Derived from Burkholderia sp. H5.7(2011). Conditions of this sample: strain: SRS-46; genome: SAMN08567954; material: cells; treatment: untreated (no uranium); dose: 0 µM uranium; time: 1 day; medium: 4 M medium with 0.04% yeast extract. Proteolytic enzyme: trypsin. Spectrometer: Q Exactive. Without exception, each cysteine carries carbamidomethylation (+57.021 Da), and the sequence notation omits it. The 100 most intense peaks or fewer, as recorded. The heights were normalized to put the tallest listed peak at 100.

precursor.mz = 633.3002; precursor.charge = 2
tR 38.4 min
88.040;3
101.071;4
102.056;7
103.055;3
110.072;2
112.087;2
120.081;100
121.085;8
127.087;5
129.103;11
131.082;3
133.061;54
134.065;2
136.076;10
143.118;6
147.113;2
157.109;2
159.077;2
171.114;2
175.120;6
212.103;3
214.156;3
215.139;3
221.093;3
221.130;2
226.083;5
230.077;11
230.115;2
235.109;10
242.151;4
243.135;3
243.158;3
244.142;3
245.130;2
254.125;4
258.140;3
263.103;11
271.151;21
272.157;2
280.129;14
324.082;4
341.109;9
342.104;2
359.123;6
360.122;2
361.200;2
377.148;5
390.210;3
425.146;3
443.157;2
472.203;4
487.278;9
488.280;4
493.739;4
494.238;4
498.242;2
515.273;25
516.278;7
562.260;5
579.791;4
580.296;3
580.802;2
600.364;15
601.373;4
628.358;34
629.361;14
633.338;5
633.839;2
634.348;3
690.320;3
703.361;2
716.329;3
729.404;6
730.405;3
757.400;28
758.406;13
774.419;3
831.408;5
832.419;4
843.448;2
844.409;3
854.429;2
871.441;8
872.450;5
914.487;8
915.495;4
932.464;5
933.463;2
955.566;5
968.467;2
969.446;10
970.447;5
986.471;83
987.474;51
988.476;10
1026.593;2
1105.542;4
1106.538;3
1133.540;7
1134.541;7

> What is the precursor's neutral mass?
1264.586 Da, found by subtracting 1.00728 from the m/z and multiplying the difference by 2.

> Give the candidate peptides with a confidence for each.
RNPFLENDFN, 99%

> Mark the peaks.
  120.08 F immonium
  986.47 b8
  133.06 y1
  987.47 b8 M+1
  628.36 b5
  757.40 b6
  515.27 b4
  271.15 b2
  600.36 a5
  280.13 y2
  629.36 b5 M+1
  758.41 b6 M+1
  230.08 internal ND
  263.10 y2-NH3
  969.45 b8-NH3
  988.48 b8 M+2
  487.28 a4
  341.11 internal END-H2O
  871.44 b7
  121.09 F immonium M+1
  516.28 b4 M+1
  1133.54 b9
  1134.54 b9 M+1
  102.06 E immonium
  729.40 a6
  359.12 internal END
  872.45 b7 M+1
  970.45 b8-NH3 M+1
  377.15 y3-H2O
  601.37 a5 M+1
  1105.54 a9
  254.13 b2-NH3
  488.28 a4 M+1
  493.74 b8(2+)
  472.20 internal LEND
  494.24 b8(2+) M+1
  730.41 a6 M+1
  1106.54 a9 M+1
  212.10 internal NP
  716.33 internal PFLEND
  215.14 internal LE-CO
  243.14 internal LE
  243.16 a2
  88.04 D immonium
  245.13 internal PF
  134.07 y1 M+1
  112.09 R-NH3 immonium
  843.45 a7
  968.47 b8-H2O
  272.16 b2 M+1
  498.24 b4-NH3

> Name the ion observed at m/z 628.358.
The ion observed at m/z 628.358 is b5. It represents the first 5 residues (RNPFL), charge 1+.

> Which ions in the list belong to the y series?
y1 and y2.